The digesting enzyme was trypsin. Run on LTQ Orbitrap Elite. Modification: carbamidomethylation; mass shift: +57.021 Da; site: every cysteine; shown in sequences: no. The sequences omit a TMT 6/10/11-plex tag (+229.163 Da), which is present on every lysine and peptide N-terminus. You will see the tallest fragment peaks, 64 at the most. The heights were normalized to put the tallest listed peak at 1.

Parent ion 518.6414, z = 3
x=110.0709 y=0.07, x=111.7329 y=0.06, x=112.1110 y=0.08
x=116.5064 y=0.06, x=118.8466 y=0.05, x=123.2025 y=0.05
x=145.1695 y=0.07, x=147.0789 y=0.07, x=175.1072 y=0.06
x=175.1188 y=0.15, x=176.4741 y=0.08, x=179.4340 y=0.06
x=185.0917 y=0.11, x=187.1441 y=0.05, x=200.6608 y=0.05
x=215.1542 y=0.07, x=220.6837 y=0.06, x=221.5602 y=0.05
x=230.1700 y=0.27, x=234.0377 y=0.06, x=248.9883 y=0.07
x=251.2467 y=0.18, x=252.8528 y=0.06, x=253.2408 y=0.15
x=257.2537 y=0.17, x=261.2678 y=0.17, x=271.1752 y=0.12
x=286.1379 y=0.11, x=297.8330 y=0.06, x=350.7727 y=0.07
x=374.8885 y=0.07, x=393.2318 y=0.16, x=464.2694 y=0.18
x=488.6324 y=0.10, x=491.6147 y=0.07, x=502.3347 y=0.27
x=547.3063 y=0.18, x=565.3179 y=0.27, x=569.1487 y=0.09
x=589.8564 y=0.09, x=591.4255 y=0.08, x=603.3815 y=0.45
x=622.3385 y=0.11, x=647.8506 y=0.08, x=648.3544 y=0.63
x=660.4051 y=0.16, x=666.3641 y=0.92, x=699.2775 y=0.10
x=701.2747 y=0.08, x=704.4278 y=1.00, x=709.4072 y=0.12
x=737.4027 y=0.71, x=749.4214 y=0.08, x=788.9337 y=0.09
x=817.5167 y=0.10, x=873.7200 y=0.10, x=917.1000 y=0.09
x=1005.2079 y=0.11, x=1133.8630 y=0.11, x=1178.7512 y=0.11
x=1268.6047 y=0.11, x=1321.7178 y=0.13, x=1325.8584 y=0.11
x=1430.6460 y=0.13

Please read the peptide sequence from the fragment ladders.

The precursor, m/z 518.6414 with charge state 3+, has neutral mass 1552.902 Da.

y ions: C-terminus first, starting mass water plus a proton (19.018):
y1 175.1188: +156.1010 = R
y? 502.3347: +327.2159 = a gap, not read here
y? 603.3815: +101.0468 = T
y? 704.4278: +101.0463 = T
y? 817.5167: +113.0889 = L/I
How far from the last y ion to MH+? 736.39 = a gap, not read here

From the N-terminus, the b series, with one proton (1.007) as its origin:
b1 393.2318: +392.2245 = Y with the terminal +229.16
b2 464.2694: +71.0376 = A
b3 565.3179: +101.0485 = T
b4 666.3641: +101.0462 = T
b5 737.4027: +71.0386 = A

These steps get as far as YATTALTT(327.2159 Da)R, leaving the gaps open. I and L are not distinguished.

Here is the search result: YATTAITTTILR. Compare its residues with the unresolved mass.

327.2159: TIL, 327.216 by calculation
Whole peptide: calculated 1552.903 Da, measured 1552.902.

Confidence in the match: 99%
Fragment annotation: 704.4278 y6; 666.3641 b4; 737.4027 b5; 648.3544 b4-H2O; 603.3815 y5; 565.3179 b3; 230.1700 cleaved tag; 502.3347 y4; 547.3063 b3-H2O; 464.2694 b2; 393.2318 b1; 175.1188 y1; 271.1752 y2-NH3; 709.4072 a5; 817.5167 y7